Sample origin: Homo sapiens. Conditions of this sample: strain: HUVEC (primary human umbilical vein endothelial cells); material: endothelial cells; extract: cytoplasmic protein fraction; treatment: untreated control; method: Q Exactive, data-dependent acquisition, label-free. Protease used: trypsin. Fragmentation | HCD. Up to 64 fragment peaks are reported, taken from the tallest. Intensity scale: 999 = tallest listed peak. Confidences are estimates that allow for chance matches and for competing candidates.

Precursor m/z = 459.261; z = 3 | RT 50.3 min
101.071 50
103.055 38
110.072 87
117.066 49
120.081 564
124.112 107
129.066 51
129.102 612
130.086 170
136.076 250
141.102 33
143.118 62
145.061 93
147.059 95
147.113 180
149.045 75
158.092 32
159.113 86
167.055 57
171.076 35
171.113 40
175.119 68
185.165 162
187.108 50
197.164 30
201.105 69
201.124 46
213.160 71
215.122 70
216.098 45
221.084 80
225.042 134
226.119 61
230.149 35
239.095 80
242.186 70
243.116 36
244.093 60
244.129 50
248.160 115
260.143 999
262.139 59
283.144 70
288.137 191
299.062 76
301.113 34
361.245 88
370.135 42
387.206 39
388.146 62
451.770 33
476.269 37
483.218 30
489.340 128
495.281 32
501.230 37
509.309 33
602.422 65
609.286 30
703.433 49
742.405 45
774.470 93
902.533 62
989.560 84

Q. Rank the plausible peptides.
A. [Carbamyl]-MLVSGAGDIKLTK - confident

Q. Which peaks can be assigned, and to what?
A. 129.10 [y1-H2O]; 130.09 [y1-NH3]; 147.06 [a1]; 147.11 [y1]; 216.10 [int(SGA)]; 226.12 [int(VSG-H2O)]; 230.15 [y2-H2O]; 244.09 [int(AGD)]; 244.13 [int(VSG)]; 248.16 [y2]; 260.14 [a2]; 288.14 [b2]; 301.11 [int(GAGD)]; 361.25 [y3]; 387.21 [b3]; 451.77 [y9 2+]; 489.34 [y4]; 495.28 [y10 2+]; 602.42 [y5]; 774.47 [y7]; 902.53 [y9]; 989.56 [y10]

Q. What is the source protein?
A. T-complex protein 1 subunit zeta (CCT6A, P40227), residues 46 to 58; it is shared, with other genes numbering 1.

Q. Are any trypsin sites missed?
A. Total missed: 1 (after K10).

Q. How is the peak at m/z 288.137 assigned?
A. m/z 288.137 corresponds to b2, i.e. the first 2 residues (ML), charge 1+.

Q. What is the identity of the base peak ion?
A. The annotation at m/z 260.143 is a2, which stands for the first 2 residues (ML), charge 1+, minus CO.